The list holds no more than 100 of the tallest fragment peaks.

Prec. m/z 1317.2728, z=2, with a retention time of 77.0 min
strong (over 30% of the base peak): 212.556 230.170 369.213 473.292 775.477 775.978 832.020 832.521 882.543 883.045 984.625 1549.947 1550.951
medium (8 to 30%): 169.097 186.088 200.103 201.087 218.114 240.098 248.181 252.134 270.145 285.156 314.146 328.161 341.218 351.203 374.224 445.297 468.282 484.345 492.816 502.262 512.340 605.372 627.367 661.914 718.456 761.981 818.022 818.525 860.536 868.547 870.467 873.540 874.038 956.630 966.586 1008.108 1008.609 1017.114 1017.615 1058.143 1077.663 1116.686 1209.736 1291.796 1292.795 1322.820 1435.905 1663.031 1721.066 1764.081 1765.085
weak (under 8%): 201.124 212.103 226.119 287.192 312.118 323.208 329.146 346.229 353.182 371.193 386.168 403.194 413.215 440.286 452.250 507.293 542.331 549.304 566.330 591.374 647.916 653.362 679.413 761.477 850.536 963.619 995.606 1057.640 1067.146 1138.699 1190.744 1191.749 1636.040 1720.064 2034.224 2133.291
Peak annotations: 218.114 is y2 +QA | 403.194 is y4 +GQ | 502.262 is y5 +V | 870.467 is y9 | 287.192 is b1 +(+229.16)-G | 374.224 is b2 +S | 473.292 is b3 +V | 627.367 is b5 +PG | 984.625 is b6 +K(+229.16) | 1138.699 is b8 +PG | 1209.736 is b9 +A | 1322.820 is b10 +L | 1435.905 is b11 +L | 718.456 is b11²⁺ | 1549.947 is b12 +N | 775.477 is b12²⁺ | 1663.031 is b13 +I | 832.020 is b13²⁺ | 1764.081 is b14 +T | 882.543 is b14²⁺ | 966.586 is b16²⁺ +PA | 1017.114 is b17²⁺ +T | 200.103 is y2-H2O | 201.087 is y2-NH3 | 328.161 is y3-H2O | 329.146 is y3-NH3 | 386.168 is y4-NH3 | 873.540 is b14-H2O²⁺ | 1008.108 is b17-H2O²⁺ | 1057.640 is b18-H2O²⁺ | 1058.143 is b18-NH3²⁺ | 346.229 is a2 | 445.297 is a3 | 956.630 is a6 | 169.097 is internal PA | 186.088 is internal GQ | 201.124 is internal TV | 226.119 is internal PGA | 252.134 is internal TPA-H2O | 270.145 is internal TPA | 285.156 is internal VGQ | 314.146 is internal GQQ | 341.218 is internal LLN | 369.213 is internal PATV | 371.193 is internal TPAT | 413.215 is internal VGQQ | 468.282 is internal PATVV | 512.340 is internal PGK(+229.16) | 566.330 is internal PGALLN | 230.170 is tag ion | 775.978 is b12²⁺ M+1 | 832.521 is b13²⁺ M+1 | 874.038 is b14-H2O²⁺ M+1 | 883.045 is b14²⁺ M+1 | 1017.615 is b17²⁺ M+1 | 1550.951 is b12 M+1 | 1765.085 is b14 M+1
Top candidate: (+229.16)-GSVPGK(+229.16)PGALLNITPATVVGQQA [firm, 99%]
Modifications: a TMT 6/10/11-plex tag on the N-terminus and a TMT 6/10/11-plex tag on K6; Formula: C112[13C]8H203N29[15N]2O34; Calculated mass: 2632.5318 Da; Precursor mass error: -0.3 ppm; Share of listed intensity explained: 76%; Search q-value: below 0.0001; Protein: Large ribosomal subunit protein uL3 (rplC, Q31L07); Order not fixed by the main ion series: P4-G5, P7-G8, P15-A16, G20-Q21, Q22-A23

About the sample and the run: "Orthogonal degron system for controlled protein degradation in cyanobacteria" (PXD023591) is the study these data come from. This sample is of Synechococcus elongatus PCC 7942 = FACHB-805 origin. The sample: strain: PCC 7942; method: TMT labelling, nanoLC-MS/MS Q Exactive HF-X, HCD DDA; mixed conditions: uninduced, 2 h induced, 4 h induced degron system (3 replicates each). Enzyme used for proteolysis: trypsin.